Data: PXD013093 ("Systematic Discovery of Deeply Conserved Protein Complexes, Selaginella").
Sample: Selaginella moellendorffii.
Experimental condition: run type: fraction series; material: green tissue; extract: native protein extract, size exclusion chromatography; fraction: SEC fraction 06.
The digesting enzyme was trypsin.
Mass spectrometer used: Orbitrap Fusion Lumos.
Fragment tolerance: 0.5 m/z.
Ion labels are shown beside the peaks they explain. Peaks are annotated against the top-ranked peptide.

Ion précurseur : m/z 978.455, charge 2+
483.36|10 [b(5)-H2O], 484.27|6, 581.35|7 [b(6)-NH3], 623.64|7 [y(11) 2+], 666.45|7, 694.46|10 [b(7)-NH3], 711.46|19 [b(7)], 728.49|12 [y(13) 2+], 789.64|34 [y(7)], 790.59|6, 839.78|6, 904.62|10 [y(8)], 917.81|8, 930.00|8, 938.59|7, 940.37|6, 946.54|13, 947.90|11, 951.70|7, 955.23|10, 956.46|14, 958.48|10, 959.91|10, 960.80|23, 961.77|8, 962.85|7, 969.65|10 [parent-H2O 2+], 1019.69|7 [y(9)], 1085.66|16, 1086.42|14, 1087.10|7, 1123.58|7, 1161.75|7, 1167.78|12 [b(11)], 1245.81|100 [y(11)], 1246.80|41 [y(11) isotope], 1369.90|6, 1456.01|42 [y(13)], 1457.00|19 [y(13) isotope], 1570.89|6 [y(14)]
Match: QAGEDPLPEDDPNNAVFK [good, 90%]
Molecular formula: C84H126N22O32 | Intensity explained: 61% | Backbone bonds with an ion: 6 of 17 | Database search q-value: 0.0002 | Observed mass: 1954.895 Da